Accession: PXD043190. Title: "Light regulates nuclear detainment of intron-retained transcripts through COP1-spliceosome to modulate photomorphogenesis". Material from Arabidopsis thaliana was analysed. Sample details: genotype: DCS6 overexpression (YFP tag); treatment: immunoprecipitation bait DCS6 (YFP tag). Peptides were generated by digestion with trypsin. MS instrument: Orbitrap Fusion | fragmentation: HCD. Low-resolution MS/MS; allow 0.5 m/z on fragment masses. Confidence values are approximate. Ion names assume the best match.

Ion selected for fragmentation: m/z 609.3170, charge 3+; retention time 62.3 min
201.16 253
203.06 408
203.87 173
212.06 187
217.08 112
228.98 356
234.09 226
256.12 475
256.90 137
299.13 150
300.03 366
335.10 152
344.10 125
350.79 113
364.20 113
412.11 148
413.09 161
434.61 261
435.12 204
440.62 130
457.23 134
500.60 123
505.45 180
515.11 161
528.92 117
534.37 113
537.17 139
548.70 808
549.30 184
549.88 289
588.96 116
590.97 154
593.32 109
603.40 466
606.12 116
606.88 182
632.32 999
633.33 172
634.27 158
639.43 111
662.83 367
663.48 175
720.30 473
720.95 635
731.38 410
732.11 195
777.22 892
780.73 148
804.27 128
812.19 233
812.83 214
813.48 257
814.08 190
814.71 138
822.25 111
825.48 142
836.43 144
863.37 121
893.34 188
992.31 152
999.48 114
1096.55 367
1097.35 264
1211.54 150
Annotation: b(2) = 203.06, y(2)-NH3 = 217.08, y(2) = 234.09, b(3)-H2O = 256.12, y(3) = 335.10, y(8)++ = 434.61, y(10)++ or b(10)++ = 548.70, b(11)-H2O++ = 588.96, prec-H2O+++ = 603.40, y(11)++ = 606.12, y(6) = 632.32, y(6) isotope = 633.33, y(12)++ = 662.83, y(13)++ = 720.30, y(7) = 731.38, y(14)++ = 777.22, y(16)++ = 863.37, y(9) = 999.48, y(10) = 1096.55, y(10) isotope = 1097.35, y(11) = 1211.54
Candidates, best first:
1) TTALDIDPMHVPSLTSK - very high
Modifications: none
Molecular formula: C79H132N20O27S
Theoretical neutral mass: 1824.9292 Da
Precursor mass error: +0.0 ppm
Explained intensity: 49%
Protein match: Protein NPGR2 (NPGR2, Q66GN3)
Species: Arabidopsis thaliana
Neutral mass: 1824.929 Da